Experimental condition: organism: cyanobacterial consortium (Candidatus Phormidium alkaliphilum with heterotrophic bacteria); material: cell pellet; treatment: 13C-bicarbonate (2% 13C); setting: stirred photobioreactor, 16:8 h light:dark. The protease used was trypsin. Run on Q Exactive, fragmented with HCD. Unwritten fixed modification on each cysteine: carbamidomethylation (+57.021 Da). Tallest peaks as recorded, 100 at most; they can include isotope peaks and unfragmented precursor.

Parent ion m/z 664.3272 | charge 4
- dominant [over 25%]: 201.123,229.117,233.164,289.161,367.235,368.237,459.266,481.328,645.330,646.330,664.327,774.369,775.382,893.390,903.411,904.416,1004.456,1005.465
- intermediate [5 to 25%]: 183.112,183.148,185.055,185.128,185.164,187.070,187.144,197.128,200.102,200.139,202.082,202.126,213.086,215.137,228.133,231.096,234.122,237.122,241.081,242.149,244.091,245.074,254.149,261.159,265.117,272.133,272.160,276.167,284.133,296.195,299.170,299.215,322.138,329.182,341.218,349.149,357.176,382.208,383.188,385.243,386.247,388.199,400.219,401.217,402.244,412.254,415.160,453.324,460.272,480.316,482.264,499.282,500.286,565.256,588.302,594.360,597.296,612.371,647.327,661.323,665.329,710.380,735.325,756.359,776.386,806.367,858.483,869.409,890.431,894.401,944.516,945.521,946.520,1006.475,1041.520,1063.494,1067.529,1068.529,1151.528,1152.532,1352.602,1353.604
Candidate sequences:
  SIAQVLKDEGFISDFTEEGEGINR	99%
Elemental formula: C115H180N30O42; Cleavages seen: 14 of 23
Identified fragments:
289.16,y2+
402.24,y3+
459.27,y4+
588.30,y5+
645.33,y6+
774.37,y7+
903.41,y8+
1004.46,y9+
1151.53,y10+
201.12,b2+
272.16,b3+
400.22,b4+
499.28,b5+
612.37,b6+
272.13,y2-NH3+
756.36,y7-H2O+
183.11,b2-H2O+
254.15,b3-H2O+
382.21,b4-H2O+
383.19,b4-NH3+
482.26,b5-NH3+
594.36,b6-H2O+
664.33,p++++
185.13,int(IA)
187.07,int(EG)
200.10,int(AQ)
200.14,int(QV-CO)
213.09,int(TE-H2O)
228.13,int(QV)
231.10,int(TE)
233.16,int(FI-CO)
244.09,int(GEG)
245.07,int(DE)
261.16,int(FI)
299.17,int(AQV)
341.22,int(QVL)
357.18,int(GEGI)
412.25,int(IAQV)
202.13,b2+ M+1
460.27,y4+ M+1
500.29,b5+ M+1
646.33,y6+ M+1
647.33,y6+ M+2
904.42,y8+ M+1
1005.47,y9+ M+1
1006.48,y9+ M+2
1152.53,y10+ M+1